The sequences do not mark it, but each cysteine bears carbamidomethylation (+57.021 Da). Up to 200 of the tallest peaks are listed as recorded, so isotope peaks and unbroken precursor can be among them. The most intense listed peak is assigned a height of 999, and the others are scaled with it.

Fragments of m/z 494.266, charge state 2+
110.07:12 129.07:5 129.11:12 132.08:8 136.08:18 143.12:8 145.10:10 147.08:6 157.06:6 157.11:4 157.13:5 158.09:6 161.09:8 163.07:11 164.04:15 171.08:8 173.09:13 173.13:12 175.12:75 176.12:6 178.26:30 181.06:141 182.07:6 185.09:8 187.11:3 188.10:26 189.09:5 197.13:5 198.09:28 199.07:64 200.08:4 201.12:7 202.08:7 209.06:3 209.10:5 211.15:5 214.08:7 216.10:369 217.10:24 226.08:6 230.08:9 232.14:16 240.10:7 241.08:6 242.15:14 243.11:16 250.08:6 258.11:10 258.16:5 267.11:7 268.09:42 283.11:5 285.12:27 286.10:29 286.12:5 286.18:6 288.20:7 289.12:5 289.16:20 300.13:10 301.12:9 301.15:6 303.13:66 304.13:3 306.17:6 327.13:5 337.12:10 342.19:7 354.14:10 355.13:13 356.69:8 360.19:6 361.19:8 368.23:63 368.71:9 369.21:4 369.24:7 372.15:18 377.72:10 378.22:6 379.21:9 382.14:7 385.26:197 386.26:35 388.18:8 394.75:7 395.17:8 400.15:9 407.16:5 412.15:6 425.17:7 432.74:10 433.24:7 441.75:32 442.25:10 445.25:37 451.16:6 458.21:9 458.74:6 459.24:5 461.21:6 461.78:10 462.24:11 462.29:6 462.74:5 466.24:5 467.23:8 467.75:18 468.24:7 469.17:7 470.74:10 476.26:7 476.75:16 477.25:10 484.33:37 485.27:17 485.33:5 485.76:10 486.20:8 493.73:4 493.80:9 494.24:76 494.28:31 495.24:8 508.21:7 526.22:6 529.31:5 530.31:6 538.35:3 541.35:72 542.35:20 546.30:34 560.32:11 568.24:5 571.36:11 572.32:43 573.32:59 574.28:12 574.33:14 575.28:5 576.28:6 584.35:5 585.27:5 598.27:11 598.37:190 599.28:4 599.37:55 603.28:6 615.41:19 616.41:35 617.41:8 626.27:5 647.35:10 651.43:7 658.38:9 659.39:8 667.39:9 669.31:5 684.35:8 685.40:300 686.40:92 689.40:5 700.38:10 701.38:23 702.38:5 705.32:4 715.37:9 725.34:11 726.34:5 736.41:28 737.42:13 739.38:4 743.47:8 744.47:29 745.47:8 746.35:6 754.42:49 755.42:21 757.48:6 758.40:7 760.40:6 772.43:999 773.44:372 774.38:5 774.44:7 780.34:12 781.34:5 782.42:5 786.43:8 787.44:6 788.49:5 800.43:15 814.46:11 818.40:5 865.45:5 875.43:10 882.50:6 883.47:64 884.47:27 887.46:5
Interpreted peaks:
* 175.12 = y(1)
* 288.20 = y(2)
* 385.26 = y(3)
* 484.33 = y(4)
* 541.35 = y(5)
* 598.37 = y(6)
* 685.40 = y(7)
* 772.43 = y(8)
* 216.10 = b(2)
* 303.13 = b(3)
* 603.28 = b(7)
* 157.11 = y(1)-H2O
* 158.09 = y(1)-NH3
* 368.23 = y(3)-NH3
* 667.39 = y(7)-H2O
* 754.42 = y(8)-H2O
* 377.72 = y(8)-H2O 2+
* 883.47 = y(9)-NH3
* 441.75 = y(9)-H2O 2+
* 198.09 = b(2)-H2O
* 199.07 = b(2)-NH3
* 285.12 = b(3)-H2O
* 286.10 = b(3)-NH3
* 372.15 = b(4)-H2O
* 486.20 = b(6)-H2O
* 585.27 = b(7)-H2O
* 188.10 = a(2)
* 575.28 = a(7)
* 485.27 = prec-H2O 2+
* 485.76 = prec-NH3 2+
* 197.13 = int(VP)
* 202.08 = int(SGG)
* 211.15 = int(PL)
* 289.12 = int(SSGG)
* 301.15 = int(SGGV)
* 176.12 = y(1) 13C
* 200.08 = b(2)-NH3 13C
* 217.10 = b(2) 13C
* 286.12 = b(3)-H2O 13C
* 304.13 = b(3) 13C
* 369.24 = y(3)-NH3 13C
* 378.22 = y(8)-H2O 2+ 13C
* 386.26 = y(3) 13C
* 442.25 = y(9)-H2O 2+ 13C
* 485.33 = y(4) 13C
* 542.35 = y(5) 13C
* 599.37 = y(6) 13C
* 686.40 = y(7) 13C
* 755.42 = y(8)-H2O 13C
* 773.44 = y(8) 13C
* 774.44 = y(8) 13C2
* 884.47 = y(9)-NH3 13C
Suggested sequence: SQSSGGVPLR (confidence 99%)
Mods: none
Elemental formula: C40H70N14O15
Monoisotopic mass: 986.5145 Da
Cleavages seen: 8 of 9
Organism: Rhizobium etli
Observed mass: 986.517 Da
Residues whose order the peaks leave open: S1-Q2

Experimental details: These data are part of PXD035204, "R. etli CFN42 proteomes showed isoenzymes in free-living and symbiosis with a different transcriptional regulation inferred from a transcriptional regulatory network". The sample under study is from Rhizobium etli CFN 42. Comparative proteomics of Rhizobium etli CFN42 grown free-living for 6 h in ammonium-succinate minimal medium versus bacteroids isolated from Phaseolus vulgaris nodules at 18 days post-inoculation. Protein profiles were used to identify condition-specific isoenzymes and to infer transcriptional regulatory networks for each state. Sample conditions: strain: CFN42; material: bacteroids from root nodules; setting: symbiosis with Phaseolus vulgaris; time: 18 days post-inoculation. The peptides result from digestion with trypsin. Tandem mass spectra were obtained on LTQ by means of HCD fragmentation.